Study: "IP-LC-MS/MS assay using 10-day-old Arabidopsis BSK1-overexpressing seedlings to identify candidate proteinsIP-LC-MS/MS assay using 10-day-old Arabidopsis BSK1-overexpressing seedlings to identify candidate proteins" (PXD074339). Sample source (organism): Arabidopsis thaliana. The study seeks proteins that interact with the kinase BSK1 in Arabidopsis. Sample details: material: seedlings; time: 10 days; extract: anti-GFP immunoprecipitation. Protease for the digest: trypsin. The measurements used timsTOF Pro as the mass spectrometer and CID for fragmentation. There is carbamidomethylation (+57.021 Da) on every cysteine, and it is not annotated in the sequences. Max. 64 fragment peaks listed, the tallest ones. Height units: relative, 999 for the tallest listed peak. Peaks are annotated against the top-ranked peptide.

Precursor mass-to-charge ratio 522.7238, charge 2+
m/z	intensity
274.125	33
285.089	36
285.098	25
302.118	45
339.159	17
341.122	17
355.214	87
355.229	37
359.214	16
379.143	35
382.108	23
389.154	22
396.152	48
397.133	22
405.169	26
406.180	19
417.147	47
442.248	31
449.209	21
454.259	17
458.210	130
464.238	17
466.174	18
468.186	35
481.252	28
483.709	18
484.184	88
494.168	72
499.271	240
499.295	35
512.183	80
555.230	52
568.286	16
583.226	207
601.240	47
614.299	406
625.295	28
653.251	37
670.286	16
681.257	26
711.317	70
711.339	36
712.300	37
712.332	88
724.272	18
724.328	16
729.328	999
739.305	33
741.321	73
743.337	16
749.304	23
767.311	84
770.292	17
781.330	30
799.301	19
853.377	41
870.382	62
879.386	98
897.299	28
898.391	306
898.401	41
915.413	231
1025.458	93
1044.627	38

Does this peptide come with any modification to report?
Modified: yes (acetylation on the N-terminus).

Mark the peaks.
internal-WD-CO at 274.125 | internal-WD at 302.118 | y3 at 355.214 | internal-WDD at 417.147 | y4 at 442.248 | y8++ at 458.210 | y5 at 499.271 | y6 at 614.299 | y7-H2O at 711.317 | y7-NH3 at 712.300 | y7 at 729.328 | y8-NH3 at 898.391 | y8 at 915.413

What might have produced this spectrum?
(ac)-SWDDGSHAK
How sure: confident, 99%
Close rivals: nothing close

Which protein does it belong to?
Jacalin-related lectin 34 (JAL34, O04310), residues 2 to 10 (not unique: other genes encoding it, 4).

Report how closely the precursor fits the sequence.
The theoretical value, m/z 522.7227, yields a relative error of +2.1 ppm.

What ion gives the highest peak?
m/z 729.328 = y7; the last 7 residues (DDGSHAK), charge 1+.

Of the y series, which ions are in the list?
y3, y4, y5, y6, y7 and y8.